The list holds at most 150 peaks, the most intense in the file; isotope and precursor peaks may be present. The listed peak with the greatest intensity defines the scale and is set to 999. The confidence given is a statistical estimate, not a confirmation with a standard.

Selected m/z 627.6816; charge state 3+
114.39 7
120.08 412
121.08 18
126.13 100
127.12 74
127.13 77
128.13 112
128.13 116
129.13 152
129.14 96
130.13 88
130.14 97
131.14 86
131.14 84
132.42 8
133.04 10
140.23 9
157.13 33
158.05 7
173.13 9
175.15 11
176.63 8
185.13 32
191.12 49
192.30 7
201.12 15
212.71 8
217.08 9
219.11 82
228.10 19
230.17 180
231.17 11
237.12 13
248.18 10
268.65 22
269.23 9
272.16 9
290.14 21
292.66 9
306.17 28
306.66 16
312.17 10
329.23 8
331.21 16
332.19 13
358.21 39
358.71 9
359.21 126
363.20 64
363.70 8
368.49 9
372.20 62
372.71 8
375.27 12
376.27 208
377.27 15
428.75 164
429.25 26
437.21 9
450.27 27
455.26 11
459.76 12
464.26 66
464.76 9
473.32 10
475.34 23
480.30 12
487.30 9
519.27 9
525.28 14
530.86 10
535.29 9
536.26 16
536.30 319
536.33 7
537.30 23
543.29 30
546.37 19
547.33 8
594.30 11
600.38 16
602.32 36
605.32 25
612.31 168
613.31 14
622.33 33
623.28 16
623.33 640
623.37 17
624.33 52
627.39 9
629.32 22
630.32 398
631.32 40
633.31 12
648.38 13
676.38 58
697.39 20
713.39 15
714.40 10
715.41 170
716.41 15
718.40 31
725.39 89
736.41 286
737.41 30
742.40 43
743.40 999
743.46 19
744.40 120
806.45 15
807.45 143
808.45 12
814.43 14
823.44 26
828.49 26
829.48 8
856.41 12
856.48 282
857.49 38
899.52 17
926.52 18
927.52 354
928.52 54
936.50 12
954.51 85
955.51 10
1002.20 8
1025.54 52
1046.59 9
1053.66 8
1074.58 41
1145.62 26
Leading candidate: [TMT6plex]-EPSSIIAFALSC[Carbamidomethyl]K[TMT6plex]
Est. probability: 99%
Mass error: -13.5 ppm
Explained intensity: 85%
Backbone bonds with an ion: 12 of 12
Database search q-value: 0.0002
From protein: 1-phosphatidylinositol 3-phosphate 5-kinase (Pikfyve, Q9Z1T6)
Residues: 1665-1677
Protein's organism: Mus musculus
Fragment matches: imm F = 120.08; imm F 13C = 121.08; reporter = 126.13; reporter = 127.12; reporter = 127.13; reporter = 128.13; reporter = 128.13; reporter = 129.13; reporter = 129.14; reporter = 130.13; reporter = 130.14; reporter = 131.14; reporter = 131.14; imm C(cam) = 133.04; internal-IA-CO = 157.13; internal-SI-CO = 173.13; internal-IA = 185.13; internal-AF-CO = 191.12; internal-SI = 201.12; internal-AF = 219.11; cleaved tag = 230.17; cleaved tag 13C = 231.17; y(2)++ = 268.65; internal-ALS = 272.16; internal-AFA = 290.14; y(3)++ = 312.17; a(1) = 331.21; internal-IAF = 332.19; b(1) = 359.21; y(1) = 376.27; y(1) 13C = 377.27; y(2)-NH3 = 519.27; b(3)-H2O = 525.28; y(2) = 536.30; y(2) 13C = 537.30; b(3) = 543.29; a(4) = 602.32; y(3)-H2O = 605.32; b(4)-H2O = 612.31; b(4)-H2O 13C = 613.31; y(3) = 623.33; y(3) 13C = 624.33; b(4) = 630.32; b(4) 13C = 631.32; y(11)++ = 713.39; a(5) = 715.41; a(5) 13C = 716.41; y(4)-H2O = 718.40; b(5)-H2O = 725.39; y(4) = 736.41; y(4) 13C = 737.41; b(5) = 743.40; b(5) 13C = 744.40; y(5) = 807.45; y(5) 13C = 808.45; a(6) = 828.49; a(6) 13C = 829.48; b(6) = 856.48; b(6) 13C = 857.49; a(7) = 899.52; b(7) = 927.52; b(7) 13C = 928.52; y(6)-H2O = 936.50; y(6) = 954.51; y(6) 13C = 955.51; y(7) = 1025.54; a(8) = 1046.59; b(8) = 1074.58; b(9) = 1145.62

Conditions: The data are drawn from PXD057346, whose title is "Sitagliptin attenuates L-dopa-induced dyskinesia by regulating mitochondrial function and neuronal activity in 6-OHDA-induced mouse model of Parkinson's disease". Species sampled: Mus musculus. Conditions of this sample: run type: fraction series; material: striatum; mixed conditions: vehicle + L-dopa and sitagliptin + L-dopa; fraction: fraction 03. Enzyme: trypsin. These are HCD spectra acquired on Orbitrap Exploris 240.